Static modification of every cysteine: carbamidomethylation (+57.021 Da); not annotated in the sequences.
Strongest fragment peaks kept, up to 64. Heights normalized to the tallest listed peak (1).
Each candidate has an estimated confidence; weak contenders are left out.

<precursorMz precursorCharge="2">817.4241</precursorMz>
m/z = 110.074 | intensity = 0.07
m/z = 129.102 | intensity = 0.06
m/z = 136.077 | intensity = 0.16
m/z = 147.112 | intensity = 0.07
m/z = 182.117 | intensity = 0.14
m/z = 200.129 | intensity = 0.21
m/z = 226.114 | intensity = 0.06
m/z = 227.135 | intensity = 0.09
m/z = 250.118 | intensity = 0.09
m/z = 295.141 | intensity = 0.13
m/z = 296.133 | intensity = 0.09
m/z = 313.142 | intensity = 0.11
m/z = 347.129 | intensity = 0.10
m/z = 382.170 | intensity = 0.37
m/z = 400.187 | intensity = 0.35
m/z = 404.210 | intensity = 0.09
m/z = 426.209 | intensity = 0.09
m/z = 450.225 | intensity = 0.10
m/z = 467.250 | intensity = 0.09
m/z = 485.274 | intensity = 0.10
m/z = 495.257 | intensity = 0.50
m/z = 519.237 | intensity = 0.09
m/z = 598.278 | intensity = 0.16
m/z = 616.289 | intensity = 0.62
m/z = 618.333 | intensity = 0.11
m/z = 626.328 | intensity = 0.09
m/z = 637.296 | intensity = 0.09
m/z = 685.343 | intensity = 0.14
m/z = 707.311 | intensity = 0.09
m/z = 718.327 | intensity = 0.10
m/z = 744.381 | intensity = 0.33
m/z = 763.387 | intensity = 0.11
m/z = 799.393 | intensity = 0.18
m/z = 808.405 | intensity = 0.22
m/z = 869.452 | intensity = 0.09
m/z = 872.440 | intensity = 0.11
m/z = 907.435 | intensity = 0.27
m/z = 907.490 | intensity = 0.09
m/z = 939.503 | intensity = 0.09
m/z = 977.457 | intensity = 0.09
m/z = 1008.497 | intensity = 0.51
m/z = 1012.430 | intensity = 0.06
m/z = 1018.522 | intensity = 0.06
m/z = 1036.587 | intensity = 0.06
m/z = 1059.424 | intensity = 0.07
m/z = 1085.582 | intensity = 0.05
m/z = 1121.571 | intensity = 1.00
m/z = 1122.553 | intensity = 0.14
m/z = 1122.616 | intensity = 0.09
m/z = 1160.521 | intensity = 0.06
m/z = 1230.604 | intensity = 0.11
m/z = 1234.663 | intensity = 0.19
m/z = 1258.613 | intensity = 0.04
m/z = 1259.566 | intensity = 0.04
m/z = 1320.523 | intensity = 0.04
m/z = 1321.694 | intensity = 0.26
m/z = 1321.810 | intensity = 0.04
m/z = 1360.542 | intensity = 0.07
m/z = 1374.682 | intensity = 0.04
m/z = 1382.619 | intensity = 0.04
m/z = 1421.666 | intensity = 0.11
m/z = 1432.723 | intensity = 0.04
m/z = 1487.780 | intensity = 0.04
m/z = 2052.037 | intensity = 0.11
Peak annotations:
147.112: y1
404.210: y3
519.237: y4
616.289: y5
744.381: y6
907.435: y7
1008.497: y8
1121.571: y9
1234.663: y10
1321.694: y11
313.142: b3
400.187: b4
129.102: y1-H2O
598.278: y5-H2O
1432.723: y12-NH3
295.141: b3-H2O
382.170: b4-H2O
495.257: b5-H2O
872.440: b8-H2O
808.405: parent-H2O++
136.077: immonium Y
Suggested sequence: SPQSIITYKPDQEK
Confidence: confident
Elemental formula: C72H116N18O25 | Share of listed intensity explained: 60% | Bonds covered: 10 of 13 | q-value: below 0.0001 | Neutral mass: 1632.834 Da | Order not shown by the fragments: S1-Q3, Q12-E13

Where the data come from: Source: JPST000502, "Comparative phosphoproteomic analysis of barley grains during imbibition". The sample: organism: Hordeum vulgare; strain: Golden Promise; material: embryo; extract: phosphopeptide enrichment (HAMMOC, titania). Protease: trypsin. Instrument used: TripleTOF 5600.